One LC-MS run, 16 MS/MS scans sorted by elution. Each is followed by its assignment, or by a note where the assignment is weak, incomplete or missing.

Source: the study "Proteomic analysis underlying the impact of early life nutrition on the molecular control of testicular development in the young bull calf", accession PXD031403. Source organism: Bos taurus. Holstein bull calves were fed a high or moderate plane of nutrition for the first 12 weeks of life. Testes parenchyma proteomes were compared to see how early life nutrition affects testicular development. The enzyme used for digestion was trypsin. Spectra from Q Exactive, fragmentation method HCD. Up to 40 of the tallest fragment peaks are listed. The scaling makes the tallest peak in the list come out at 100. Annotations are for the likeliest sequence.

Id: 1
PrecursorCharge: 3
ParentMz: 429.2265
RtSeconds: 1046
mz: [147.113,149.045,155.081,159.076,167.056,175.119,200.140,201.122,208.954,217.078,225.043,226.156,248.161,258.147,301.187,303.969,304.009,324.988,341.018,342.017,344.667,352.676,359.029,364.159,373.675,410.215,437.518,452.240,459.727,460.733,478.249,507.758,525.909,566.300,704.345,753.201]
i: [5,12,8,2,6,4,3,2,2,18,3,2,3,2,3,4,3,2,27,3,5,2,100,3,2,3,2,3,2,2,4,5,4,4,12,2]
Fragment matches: 147.113 -> y1 +K | 248.161 -> y2 +T | 478.249 -> y4 +TE | 704.345 -> y6 +PE | 352.676 -> y6++ | 452.240 -> y8++ +AK | 566.300 -> y10++ +VE | 410.215 -> y11+++ +P | 155.081 -> b2 +GP | 507.758 -> y9-H2O++ | 226.156 -> a3
Peptide matches: {"GPVEAKPETETK": "firm"}
Modified residues: none
Precursor mass error: +1.2 ppm
Organism: Bos taurus

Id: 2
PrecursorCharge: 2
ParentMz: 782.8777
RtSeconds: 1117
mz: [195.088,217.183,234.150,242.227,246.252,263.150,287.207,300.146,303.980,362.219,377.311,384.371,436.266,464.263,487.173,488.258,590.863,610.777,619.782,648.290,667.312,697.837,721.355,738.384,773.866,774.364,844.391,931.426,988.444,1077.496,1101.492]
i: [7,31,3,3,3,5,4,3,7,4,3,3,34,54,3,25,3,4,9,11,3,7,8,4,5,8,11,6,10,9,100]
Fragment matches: 488.258 -> y5 | 844.391 -> y9 | 931.426 -> y10 +S | 988.444 -> y11 +G | 1101.492 -> y12 +P[+15.9949] | 619.782 -> y13++ +H | 648.290 -> y14++ +G | 464.263 -> b5 | 1077.496 -> b12 | 667.312 -> b15++ +GAQ | 610.777 -> y13-H2O++ | 436.266 -> a5 | 773.866 -> precursor-H2O++ | 774.364 -> precursor-NH3++ | 195.088 -> GH internal
Peptide matches: {"GLVGHP[+15.9949]GSP[+15.9949]GADGAQGR": "fair"}

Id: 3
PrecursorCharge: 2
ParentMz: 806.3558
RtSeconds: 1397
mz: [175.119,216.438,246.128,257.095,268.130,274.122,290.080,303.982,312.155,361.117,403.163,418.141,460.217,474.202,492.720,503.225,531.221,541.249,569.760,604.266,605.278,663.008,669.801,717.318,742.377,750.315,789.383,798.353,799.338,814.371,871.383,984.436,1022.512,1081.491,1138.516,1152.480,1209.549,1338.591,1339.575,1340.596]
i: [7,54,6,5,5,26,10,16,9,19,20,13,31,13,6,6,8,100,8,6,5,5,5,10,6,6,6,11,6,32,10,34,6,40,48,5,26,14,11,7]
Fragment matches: 175.119 -> y1 +R | 460.217 -> y4 +P[+15.9949]GD | 604.266 -> y6 +GS | 717.318 -> y7 +P[+15.9949] | 814.371 -> y8 +P | 871.383 -> y9 +G | 984.436 -> y10 +P[+15.9949] | 492.720 -> y10++ | 1081.491 -> y11 +P | 541.249 -> y11++ | 1138.516 -> y12 +G | 569.760 -> y12++ | 1209.549 -> y13 +A | 605.278 -> y13++ | 1338.591 -> y14 +E | 669.801 -> y14++ | 274.122 -> b2 +IC[+57.0215] | 403.163 -> b3 +E | 474.202 -> b4 +A | 531.221 -> b5 +G | 798.353 -> b8 +PP[+15.9949]G | 1152.480 -> b12 | 246.128 -> a2 | 503.225 -> a5 | 268.130 -> GPP[+15.9949] internal | 290.080 -> C[+57.0215]E internal | 361.117 -> C[+57.0215]EA internal | 418.141 -> C[+57.0215]EAG internal
Peptide matches: {"IC[+57.0215]EAGPP[+15.9949]GPP[+15.9949]GSP[+15.9949]GDR": "fair"}

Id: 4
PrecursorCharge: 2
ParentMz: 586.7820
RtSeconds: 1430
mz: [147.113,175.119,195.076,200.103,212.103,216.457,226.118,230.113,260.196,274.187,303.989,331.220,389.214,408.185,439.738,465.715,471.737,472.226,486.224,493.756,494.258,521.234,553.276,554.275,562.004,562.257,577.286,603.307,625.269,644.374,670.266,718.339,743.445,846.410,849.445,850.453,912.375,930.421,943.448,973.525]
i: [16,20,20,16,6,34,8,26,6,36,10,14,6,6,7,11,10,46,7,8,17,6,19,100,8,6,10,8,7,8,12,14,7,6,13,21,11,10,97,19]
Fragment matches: 175.119 -> y1 +R | 274.187 -> y2 +V | 389.214 -> y3 +D | 603.307 -> y5 +VD | 718.339 -> y6 +D | 943.448 -> y8 +PQ | 472.226 -> y8++ | 230.113 -> b2 +TQ | 212.103 -> b2-H2O | 670.266 -> PQDVDD internal
Peptide matches: {"TQPQDVDDVR": "firm"}
Modified residues: none
Precursor mass error: +2.1 ppm
Organism: Bos taurus

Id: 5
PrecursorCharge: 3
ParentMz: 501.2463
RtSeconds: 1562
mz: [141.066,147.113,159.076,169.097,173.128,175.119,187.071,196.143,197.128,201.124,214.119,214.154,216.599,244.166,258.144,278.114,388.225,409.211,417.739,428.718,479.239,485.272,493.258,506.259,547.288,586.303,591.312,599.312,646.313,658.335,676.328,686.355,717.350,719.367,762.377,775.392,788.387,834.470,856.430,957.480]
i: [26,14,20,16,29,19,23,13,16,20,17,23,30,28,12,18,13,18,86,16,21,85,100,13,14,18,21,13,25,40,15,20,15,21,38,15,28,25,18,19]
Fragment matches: 175.119 -> y1 +R | 506.259 -> y4 +ETT | 719.367 -> y6 +NV | 856.430 -> y7 +H | 428.718 -> y7++ | 957.480 -> y8 +T | 479.239 -> y8++ | 586.303 -> y10++ +TI | 658.335 -> y12++ +GS | 187.071 -> b2 +AD | 646.313 -> b7 | 159.076 -> a2
Peptide matches: {"ADGSTITHNVETTR": "fair"}

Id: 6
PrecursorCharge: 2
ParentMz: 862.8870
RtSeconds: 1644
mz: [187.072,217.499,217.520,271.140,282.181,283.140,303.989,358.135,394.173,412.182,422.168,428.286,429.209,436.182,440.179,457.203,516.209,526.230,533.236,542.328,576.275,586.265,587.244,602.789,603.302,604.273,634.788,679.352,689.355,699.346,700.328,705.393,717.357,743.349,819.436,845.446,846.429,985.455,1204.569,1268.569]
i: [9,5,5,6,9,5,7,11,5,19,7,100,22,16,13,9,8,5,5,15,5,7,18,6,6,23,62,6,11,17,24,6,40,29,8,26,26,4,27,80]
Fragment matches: 743.349 -> y7 | 985.455 -> y10 +NGA | 586.265 -> y12++ +GE | 1268.569 -> y13 +P | 634.788 -> y13++ | 187.072 -> b2 +GE | 358.135 -> b4 +NG | 457.203 -> b5 +V | 271.140 -> y2-NH3 | 440.179 -> b5-NH3 | 429.209 -> a5
Peptide matches: {"GENGVPGENGAP[+15.9949]GPMGP[+15.9949]R": "speculative", "GENGVPGENGAP[+15.9949]GPM[+15.9949]GPR": "speculative"}
These differ only in where the modification sits.

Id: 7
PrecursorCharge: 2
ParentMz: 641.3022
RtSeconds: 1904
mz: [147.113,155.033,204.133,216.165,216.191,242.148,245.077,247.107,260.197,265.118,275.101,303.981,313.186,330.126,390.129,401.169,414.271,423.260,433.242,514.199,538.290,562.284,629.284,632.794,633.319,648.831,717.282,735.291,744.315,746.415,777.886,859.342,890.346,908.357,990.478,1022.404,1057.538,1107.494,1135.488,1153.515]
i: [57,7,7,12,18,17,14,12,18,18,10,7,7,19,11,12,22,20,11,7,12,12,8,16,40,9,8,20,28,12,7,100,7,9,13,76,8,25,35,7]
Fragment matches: 147.113 -> y1 +K | 260.197 -> y2 +I | 423.260 -> y3 +Y | 538.290 -> y4 +D | 629.284 -> b5 | 744.315 -> b6 +D | 859.342 -> b7 +D | 1022.404 -> b8 +Y | 1135.488 -> b9 +I | 1107.494 -> a9 | 245.077 -> DE internal
Peptide matches: {"RDEVEDDYIK": "firm"}
Modified residues: none
Precursor mass error: +1.1 ppm
Organism: Bos taurus

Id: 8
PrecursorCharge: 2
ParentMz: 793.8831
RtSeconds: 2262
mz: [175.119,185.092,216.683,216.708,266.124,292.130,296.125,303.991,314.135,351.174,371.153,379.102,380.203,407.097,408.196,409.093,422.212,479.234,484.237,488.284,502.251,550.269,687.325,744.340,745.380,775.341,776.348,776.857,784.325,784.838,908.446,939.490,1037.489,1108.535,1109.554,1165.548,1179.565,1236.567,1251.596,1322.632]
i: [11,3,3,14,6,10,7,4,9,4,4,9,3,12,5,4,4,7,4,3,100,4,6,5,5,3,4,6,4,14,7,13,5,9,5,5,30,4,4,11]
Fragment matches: no assignments
Peptide matches: not identified

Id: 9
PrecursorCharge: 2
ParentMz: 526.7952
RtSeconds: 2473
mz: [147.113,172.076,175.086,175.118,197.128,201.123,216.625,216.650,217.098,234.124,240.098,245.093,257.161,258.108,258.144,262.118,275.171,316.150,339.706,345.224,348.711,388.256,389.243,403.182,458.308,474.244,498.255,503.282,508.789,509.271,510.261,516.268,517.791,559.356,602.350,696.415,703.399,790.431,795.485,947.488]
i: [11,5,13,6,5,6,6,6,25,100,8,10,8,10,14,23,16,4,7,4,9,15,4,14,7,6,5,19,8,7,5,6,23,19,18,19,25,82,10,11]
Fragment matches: 175.118 -> y1 +R | 345.224 -> y3 +LG | 458.308 -> y4 +L | 559.356 -> y5 +T | 696.415 -> y6 +H | 348.711 -> y6++ | 795.485 -> y7 +V | 258.108 -> b2 +EQ | 339.706 -> y6-H2O++ | 389.243 -> y7-H2O++ | 240.098 -> b2-H2O | 517.791 -> precursor-H2O++
Peptide matches: {"EQVHTLLGR": "firm"}
Modified residues: none
Precursor mass error: -1.5 ppm
Organism: Bos taurus

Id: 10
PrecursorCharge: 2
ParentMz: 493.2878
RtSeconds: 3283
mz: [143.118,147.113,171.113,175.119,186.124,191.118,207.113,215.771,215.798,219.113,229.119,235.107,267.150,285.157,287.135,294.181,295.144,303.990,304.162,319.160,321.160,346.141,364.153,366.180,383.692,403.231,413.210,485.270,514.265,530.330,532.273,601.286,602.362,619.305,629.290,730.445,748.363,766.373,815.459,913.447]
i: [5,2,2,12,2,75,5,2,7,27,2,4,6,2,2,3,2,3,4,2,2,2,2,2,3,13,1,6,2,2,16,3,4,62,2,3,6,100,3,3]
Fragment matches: 147.113 -> y1 +K | 319.160 -> y3 +N[+0.9840]G | 602.362 -> y6 +ALV | 815.459 -> y8 +NV | 171.113 -> b2 +GI | 285.157 -> b3 +N | 186.124 -> y2-H2O | 267.150 -> b3-H2O | 143.118 -> a2
Peptide matches: {"GINVALVN[+0.9840]GK": "speculative"}

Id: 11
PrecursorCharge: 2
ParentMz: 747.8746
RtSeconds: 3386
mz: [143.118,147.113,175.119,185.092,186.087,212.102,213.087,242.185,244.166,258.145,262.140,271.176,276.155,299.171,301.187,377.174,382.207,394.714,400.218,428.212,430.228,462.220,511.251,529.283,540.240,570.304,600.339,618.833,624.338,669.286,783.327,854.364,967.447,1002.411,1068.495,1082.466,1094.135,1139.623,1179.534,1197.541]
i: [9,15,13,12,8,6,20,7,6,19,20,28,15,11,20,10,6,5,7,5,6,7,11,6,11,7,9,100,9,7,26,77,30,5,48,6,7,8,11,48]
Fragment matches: 175.119 -> y1 +R | 1139.623 -> y10 | 570.304 -> y10++ | 618.833 -> y11++ +P
Peptide matches: {"EEPPAEIQDITPR": "speculative"}

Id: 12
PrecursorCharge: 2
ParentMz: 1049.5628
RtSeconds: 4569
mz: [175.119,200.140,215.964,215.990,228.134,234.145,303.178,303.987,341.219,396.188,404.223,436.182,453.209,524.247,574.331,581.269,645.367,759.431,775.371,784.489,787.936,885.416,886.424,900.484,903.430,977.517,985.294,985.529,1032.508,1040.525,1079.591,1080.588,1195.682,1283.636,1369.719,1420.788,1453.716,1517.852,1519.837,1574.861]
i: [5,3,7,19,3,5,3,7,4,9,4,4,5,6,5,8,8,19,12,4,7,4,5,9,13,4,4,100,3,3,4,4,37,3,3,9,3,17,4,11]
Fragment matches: 175.119 -> y1 +R | 303.178 -> y3 +GA | 404.223 -> y4 +T | 574.331 -> y6 +GL | 645.367 -> y7 +A | 1195.682 -> y13 | 1420.788 -> y16 +PGA | 1517.852 -> y17 +P | 759.431 -> y17++ | 1574.861 -> y18 +G | 787.936 -> y18++ | 900.484 -> y20++ +PQ | 985.529 -> y22++ +P[+15.9949]G | 396.188 -> b5 | 524.247 -> b6 +Q | 581.269 -> b7 +G | 775.371 -> b9 +PP | 903.430 -> b11 +GA | 1283.636 -> b15 | 885.416 -> b11-H2O | 453.209 -> P[+15.9949]GPQG internal
Peptide matches: {"GAP[+15.9949]GPQGPPGAP[+15.9949]GPLGIAGLTGAR": "speculative"}

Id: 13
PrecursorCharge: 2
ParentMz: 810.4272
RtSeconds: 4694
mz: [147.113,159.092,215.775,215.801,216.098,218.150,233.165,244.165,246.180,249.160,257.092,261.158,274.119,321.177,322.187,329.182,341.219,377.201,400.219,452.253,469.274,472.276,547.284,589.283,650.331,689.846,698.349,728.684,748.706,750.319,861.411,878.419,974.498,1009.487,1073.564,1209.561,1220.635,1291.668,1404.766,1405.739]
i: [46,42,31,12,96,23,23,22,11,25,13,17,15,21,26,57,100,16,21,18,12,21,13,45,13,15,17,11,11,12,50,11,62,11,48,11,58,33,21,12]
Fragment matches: 147.113 -> y1 +K | 244.165 -> y2 +P | 341.219 -> y3 +P | 469.274 -> y4 +Q | 698.349 -> y6 +ND | 861.411 -> y7 +Y | 974.498 -> y8 +L | 1073.564 -> y9 +V | 1220.635 -> y10 +F | 1291.668 -> y11 +A | 216.098 -> b2 +SQ | 329.182 -> b3 +L | 400.219 -> b4 +A | 547.284 -> b5 +F | 452.253 -> y4-NH3
Peptide matches: {"SQLAFVLYNDQPPK": "firm"}
Modified residues: none
Precursor mass error: +2.7 ppm
Organism: Bos taurus

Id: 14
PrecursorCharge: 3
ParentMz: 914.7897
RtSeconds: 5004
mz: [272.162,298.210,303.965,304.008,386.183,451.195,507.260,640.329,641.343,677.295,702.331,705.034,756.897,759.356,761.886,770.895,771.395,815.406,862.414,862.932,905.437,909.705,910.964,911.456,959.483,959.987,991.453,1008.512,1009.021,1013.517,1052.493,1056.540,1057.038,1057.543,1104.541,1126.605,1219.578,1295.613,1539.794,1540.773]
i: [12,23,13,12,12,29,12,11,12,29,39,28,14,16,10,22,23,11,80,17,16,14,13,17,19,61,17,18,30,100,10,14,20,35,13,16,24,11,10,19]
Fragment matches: 702.331 -> y6 | 815.406 -> y7 +I | 1013.517 -> y9 +PT | 507.260 -> y9++ | 1126.605 -> y10 +L | 272.162 -> b3 +VAT | 759.356 -> b14++ | 1540.773 -> y14-H2O | 770.895 -> y14-H2O++ | 771.395 -> y14-NH3++ | 1052.493 -> b10-NH3 | 905.437 -> b17-NH3++
Peptide matches: {"VATPVDWKN[+0.9840]GDSVM[+15.9949]VLPTIPEEEAK": "good"}
Modified residues: deamidation on N9 and oxidation on M14
Precursor mass error: +0.1 ppm
Organism: Bos taurus

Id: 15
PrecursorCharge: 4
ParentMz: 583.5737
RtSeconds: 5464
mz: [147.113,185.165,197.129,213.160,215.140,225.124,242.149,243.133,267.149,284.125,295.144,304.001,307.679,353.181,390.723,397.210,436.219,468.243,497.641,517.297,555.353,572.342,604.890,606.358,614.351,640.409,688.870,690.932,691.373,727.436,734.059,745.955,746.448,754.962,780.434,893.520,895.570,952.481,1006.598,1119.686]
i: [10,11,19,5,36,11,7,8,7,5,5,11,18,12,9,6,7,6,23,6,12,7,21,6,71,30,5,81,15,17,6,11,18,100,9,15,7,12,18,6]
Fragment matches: 147.113 -> y1 +K | 606.358 -> y5 | 242.149 -> b2 +LQ | 225.124 -> b2-NH3 | 353.181 -> b3-NH3
Peptide matches: {"LQQTEAELRKVDEAIALFQK as its M+1 isotope": "tentative"}

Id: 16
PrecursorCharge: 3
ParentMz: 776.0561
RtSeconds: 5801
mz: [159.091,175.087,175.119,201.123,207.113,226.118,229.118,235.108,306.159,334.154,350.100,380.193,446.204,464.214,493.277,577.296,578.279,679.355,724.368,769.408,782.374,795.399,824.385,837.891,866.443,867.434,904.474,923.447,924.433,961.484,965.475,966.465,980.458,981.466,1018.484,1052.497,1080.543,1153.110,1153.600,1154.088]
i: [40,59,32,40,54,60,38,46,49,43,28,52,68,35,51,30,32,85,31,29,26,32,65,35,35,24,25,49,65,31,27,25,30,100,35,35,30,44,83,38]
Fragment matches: 464.214 -> y3 +W[+15.9949]DK | 577.296 -> y4 +L | 724.368 -> y5 +F | 795.399 -> y6 +A | 866.443 -> y7 +A | 981.466 -> y8 +D | 1080.543 -> y9 +V | 380.193 -> b3 +IEH | 493.277 -> b4 +L | 679.355 -> b5 +W | 904.474 -> b7 +PQ | 961.484 -> b8 +G | 446.204 -> y3-H2O | 965.475 -> y17-NH3++ | 201.123 -> TV internal | 226.118 -> PQ internal | 159.091 -> imm(W)
Peptide matches: {"IEHLWPQGPSTVDAAFLW[+15.9949]DK": "fair"}